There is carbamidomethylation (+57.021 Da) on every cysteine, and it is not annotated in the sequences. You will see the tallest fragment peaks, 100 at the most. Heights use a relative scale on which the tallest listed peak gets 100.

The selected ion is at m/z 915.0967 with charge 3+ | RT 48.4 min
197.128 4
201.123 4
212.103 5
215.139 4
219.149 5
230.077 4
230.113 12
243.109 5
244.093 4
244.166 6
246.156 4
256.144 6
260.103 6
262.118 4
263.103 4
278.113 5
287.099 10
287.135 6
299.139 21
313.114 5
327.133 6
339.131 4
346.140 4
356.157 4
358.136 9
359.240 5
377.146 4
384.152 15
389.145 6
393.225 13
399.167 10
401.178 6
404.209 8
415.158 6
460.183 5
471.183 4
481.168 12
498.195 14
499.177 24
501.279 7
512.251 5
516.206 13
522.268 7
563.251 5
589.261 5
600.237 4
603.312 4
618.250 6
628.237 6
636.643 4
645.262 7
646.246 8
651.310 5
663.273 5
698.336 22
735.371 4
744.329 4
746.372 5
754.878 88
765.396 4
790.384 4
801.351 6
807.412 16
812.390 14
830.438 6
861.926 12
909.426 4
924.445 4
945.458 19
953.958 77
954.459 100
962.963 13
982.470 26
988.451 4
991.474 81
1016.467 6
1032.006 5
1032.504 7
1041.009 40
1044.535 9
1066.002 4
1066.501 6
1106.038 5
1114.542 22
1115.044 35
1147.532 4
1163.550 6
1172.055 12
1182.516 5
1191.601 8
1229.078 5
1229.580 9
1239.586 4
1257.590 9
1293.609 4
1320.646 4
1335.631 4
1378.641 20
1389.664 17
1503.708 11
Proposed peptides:
* TGAGNDFVGW[Oxidation]VDLPVNYDREEFAR	0.90
Modified residues: oxidation on W10; Elemental formula: C122H175N33O40; Theoretical neutral mass: 2742.2674 Da; Error: +0.3 ppm; Share of listed intensity explained: 75%; Cleavages seen: 16 of 23; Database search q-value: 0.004; Protein's organism: Acetivibrio thermocellus
Fragment ions: y15-H2O^2+ 13C at 954.459, y12^2+ at 754.878, y16^2+ at 991.474, y15-H2O^2+ at 953.958, y17^2+ at 1041.009, y18^2+ 13C at 1115.044, y16-H2O^2+ at 982.470, b6-NH3 at 499.177, y11^2+ at 698.336, y18^2+ at 1114.542, y11-NH3 at 1378.641, y6 at 807.412, b5-NH3 at 384.152, y13^2+ at 812.390, b6-H2O at 498.195, y3 at 393.225, b6 at 516.206, y15^2+ at 962.963, y14^2+ at 861.926, y19^2+ at 1172.055, b3 at 230.113, internal-GND at 287.099, y21^2+ at 1257.590, internal-AGND at 358.136, y20^2+ 13C at 1229.580, b7-NH3 at 646.246, y6^2+ at 404.209, y4 at 522.268, y17-NH3^2+ at 1032.504, b7-H2O at 645.262, b9-H2O at 801.351, internal-GW[Oxidation] at 260.103, b5 at 401.178, b4 at 287.135, y19-NH3^2+ at 1163.550, b3-H2O at 212.103, y5 at 651.310, internal-PVNYD at 589.261, internal-AGN at 243.109, y20^2+ at 1229.078, y9-NH3 at 1182.516, y12-NH3^2+ at 746.372, y17-H2O^2+ at 1032.006, internal-NY at 278.113, b7 at 663.273, y18-NH3^2+ at 1106.038, internal-NDF at 377.146, y2 at 246.156, internal-PV at 197.128, y6-NH3 at 790.384, internal-ND at 230.077, b8-H2O at 744.329, internal-DF at 263.103, precursor-NH3^3+ at 909.426

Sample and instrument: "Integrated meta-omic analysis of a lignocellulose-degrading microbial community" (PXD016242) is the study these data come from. Recorded for this sample: organism: SEM1b microbial consortium (Ruminiclostridium thermocellum, Coprothermobacter proteolyticus, Methanothermobacter thermautotrophicus and others); material: cells from culture; medium: spruce cellulose medium; time: 23 h. Digestion enzyme: trypsin. Run on Q Exactive, fragmented with HCD.